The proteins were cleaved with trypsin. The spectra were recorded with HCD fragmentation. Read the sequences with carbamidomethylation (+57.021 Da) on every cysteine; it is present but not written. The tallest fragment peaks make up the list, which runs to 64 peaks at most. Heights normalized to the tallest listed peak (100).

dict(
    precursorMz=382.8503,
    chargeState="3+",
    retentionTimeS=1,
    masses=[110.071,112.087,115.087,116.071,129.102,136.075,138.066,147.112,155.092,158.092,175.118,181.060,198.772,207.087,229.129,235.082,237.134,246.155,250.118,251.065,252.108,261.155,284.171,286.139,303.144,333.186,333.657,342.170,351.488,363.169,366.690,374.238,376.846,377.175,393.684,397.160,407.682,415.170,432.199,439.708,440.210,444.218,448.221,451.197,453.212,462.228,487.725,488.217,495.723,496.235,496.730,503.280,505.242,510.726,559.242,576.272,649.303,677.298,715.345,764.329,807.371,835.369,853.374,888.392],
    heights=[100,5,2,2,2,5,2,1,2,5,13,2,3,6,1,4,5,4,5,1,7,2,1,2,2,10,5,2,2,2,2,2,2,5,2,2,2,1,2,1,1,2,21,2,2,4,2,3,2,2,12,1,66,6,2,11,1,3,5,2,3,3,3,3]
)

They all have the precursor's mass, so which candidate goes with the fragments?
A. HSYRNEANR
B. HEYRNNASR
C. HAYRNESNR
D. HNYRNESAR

Best fit: D
How many b and y ions does each candidate match? 2 for A, 4 for B, 2 for C and 13 for D.

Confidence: high
Peak annotations: imm(H) = 110.071 | y8^2 = 505.242 | y7^2 = 448.221 | y1 = 175.118 | y8-NH3^2 = 496.730 | y5 = 576.272 | y3 = 333.186 | b2 = 252.108 | y1-NH3 = 158.092 | imm(Y) = 136.075 | y6-NH3 = 715.345 | imm(R-NH3) = 112.087 | precursor-NH3^3 = 377.175 | y2 = 246.155 | y4 = 462.228 | b2-NH3 = 235.082 | y5-NH3 = 559.242 | y8-H2O^2 = 496.235 | precursor-H2O^3 = 376.846 | y6^2 = 366.690 | b7^2 = 451.197 | b3-H2O = 397.160 | y4-H2O = 444.218 | b4^2 = 286.139 | b6^2 = 407.682 | y2-NH3 = 229.129 | y7-NH3^2 13C = 440.210 | b3 = 415.170 | y7-NH3^2 = 439.708